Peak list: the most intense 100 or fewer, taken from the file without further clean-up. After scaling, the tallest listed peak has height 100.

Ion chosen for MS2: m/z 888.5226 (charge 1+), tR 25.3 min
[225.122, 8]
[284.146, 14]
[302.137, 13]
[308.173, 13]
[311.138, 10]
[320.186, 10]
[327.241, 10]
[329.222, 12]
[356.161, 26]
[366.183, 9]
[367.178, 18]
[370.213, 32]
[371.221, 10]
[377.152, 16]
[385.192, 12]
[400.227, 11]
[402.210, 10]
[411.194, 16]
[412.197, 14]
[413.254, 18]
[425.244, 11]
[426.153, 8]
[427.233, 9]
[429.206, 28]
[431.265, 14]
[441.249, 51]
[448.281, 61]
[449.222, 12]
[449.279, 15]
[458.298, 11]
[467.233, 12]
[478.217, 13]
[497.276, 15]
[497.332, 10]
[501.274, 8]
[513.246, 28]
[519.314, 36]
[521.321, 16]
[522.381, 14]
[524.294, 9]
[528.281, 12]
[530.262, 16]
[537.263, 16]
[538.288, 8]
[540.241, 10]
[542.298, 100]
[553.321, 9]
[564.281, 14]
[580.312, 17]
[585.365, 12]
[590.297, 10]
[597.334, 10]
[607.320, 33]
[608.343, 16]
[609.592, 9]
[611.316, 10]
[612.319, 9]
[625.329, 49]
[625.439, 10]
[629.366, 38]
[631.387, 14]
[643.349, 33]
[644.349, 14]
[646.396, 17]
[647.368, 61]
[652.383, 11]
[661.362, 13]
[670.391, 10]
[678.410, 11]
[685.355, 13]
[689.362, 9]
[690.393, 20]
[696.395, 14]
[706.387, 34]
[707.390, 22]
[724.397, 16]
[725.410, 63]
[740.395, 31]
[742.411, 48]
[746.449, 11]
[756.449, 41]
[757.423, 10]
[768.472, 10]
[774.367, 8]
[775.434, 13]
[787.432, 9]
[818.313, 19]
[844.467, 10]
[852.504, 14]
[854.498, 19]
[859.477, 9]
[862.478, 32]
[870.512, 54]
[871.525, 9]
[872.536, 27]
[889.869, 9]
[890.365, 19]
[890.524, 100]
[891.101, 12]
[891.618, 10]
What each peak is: 448.28 y4, 519.31 y5 +A, 647.37 y6 +Q, 775.43 y7 +Q, 370.21 b3 +IQQ, 441.25 b4 +A, 542.30 b5 +T, 643.35 b6 +T, 742.41 b7 +V, 329.22 y3-H2O, 431.27 y4-NH3, 629.37 y6-H2O, 757.42 y7-H2O, 524.29 b5-H2O, 625.33 b6-H2O, 724.40 b7-H2O, 413.25 a4, 870.51 precursor-H2O, 429.21 int QQAT, 371.22 b3 isotope, 449.28 y4 isotope, 644.35 b6 isotope, 871.53 precursor-H2O isotope
Peptide: IQQATTVK
Match probability: 0.60
Competing matches: LQQATKTV - 0.35
The fragments do not clearly separate these candidates.
Measured neutral mass: 887.515 Da

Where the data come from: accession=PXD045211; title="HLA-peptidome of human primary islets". The origin of the sample is Homo sapiens. Conditions of this sample: material: pancreatic islets; clinical group: non-diabetic donor; treatment: none (untreated); extract: HLA class I-bound peptides (W6/32 immunoprecipitation). No protease step here; the peptides were measured undigested. Instrument = timsTOF SCP.